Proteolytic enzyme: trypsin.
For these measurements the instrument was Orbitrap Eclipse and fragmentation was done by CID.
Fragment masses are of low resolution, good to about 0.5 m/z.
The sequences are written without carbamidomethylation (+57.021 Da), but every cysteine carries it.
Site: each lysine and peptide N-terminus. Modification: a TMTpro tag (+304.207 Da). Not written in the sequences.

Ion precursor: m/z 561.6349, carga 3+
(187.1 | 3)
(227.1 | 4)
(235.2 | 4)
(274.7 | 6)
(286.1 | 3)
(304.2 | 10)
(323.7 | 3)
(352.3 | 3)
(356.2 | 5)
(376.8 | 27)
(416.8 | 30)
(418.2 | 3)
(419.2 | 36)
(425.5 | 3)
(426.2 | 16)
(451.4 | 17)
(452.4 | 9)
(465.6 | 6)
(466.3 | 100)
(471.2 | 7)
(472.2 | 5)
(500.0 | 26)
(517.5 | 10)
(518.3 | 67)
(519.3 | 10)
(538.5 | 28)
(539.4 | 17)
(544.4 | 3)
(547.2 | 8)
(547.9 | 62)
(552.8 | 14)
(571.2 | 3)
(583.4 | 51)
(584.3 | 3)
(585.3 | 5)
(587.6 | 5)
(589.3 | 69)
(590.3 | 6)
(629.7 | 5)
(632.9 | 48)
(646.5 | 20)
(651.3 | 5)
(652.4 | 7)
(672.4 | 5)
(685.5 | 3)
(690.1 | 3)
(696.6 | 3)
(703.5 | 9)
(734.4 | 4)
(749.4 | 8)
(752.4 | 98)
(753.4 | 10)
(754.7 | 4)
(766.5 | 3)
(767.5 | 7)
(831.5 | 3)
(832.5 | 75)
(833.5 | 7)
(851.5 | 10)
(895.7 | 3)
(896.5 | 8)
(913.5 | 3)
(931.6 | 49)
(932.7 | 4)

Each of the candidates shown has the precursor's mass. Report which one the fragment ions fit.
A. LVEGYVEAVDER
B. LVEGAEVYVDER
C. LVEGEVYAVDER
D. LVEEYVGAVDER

LVEGEVYAVDER, option C.

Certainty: secure
Ions assigned: 304.2: y2+, 376.8: y6++, 419.2: y3+, 426.2: y7++, 466.3: b6++, 517.5: b2+, 518.3: y4+, 547.9: b7++, 583.4: b8++, 589.3: y5+, 590.3: y5+ M+1, 632.9: b9++, 646.5: b3+, 685.5: b4-H2O+, 703.5: b4+, 734.4: y6-H2O+, 752.4: y6+, 753.4: y6+ M+1, 832.5: b5+, 851.5: y7+, 913.5: b6-H2O+, 931.6: b6+, 932.7: b6+ M+1